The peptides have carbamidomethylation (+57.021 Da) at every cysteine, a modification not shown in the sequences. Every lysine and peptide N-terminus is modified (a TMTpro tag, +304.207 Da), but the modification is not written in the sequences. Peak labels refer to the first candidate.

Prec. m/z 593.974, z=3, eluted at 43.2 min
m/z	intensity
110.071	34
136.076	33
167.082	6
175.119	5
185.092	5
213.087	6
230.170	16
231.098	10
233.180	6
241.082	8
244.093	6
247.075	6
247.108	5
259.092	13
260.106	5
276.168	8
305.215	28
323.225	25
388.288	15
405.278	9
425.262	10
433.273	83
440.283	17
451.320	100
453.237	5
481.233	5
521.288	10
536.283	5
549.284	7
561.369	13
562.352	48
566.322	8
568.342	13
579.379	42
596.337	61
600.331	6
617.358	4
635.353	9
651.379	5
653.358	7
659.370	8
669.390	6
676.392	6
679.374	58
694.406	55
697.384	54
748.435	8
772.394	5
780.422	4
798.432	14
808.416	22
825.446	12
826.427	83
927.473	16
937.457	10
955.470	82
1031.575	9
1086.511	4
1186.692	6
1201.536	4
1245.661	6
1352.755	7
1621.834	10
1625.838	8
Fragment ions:
* 451.320 = y(1) +K
* 579.379 = y(2) +Q
* 694.406 = y(3) +D
* 825.446 = y(4) +M
* 433.273 = b(1) +Q
* 596.337 = b(2) +Y
* 697.384 = b(3) +T
* 826.427 = b(4) +E
* 955.470 = b(5) +E
* 1086.511 = b(6) +M
* 1201.536 = b(7) +D
* 561.369 = y(2)-H2O
* 562.352 = y(2)-NH3
* 676.392 = y(3)-H2O
* 679.374 = b(3)-H2O
* 808.416 = b(4)-H2O
* 937.457 = b(5)-H2O
* 405.278 = a(1)
* 568.342 = a(2)
* 669.390 = a(3)
* 798.432 = a(4)
* 927.473 = a(5)
* 213.087 = int(TE-H2O)
* 231.098 = int(TE)
* 241.082 = int(EE-H2O)
* 244.093 = int(DQ)
* 247.075 = int(MD)
* 259.092 = int(EE)
* 136.076 = immonium Y
* 305.215 = tag ion
Sequences that fit:
  QYTEEMDQK, probability 0.99
Monoisotopic mass: 1778.9006 Da; Share of listed intensity explained: 75%; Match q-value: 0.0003; Residues the ladder does not order: none

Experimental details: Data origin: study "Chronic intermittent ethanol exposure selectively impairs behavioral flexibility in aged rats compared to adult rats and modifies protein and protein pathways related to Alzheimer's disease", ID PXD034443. Species of origin: Rattus norvegicus. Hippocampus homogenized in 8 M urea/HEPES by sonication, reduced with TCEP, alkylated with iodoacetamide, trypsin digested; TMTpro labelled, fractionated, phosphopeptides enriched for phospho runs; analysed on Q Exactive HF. Sample conditions: material: hippocampus; time: young adult (8 weeks old at start); tmt mix: ethanol gavage and water gavage rats; fraction: 15. Peptides were generated by digestion with trypsin. The experiment used Q Exactive HF as its mass spectrometer.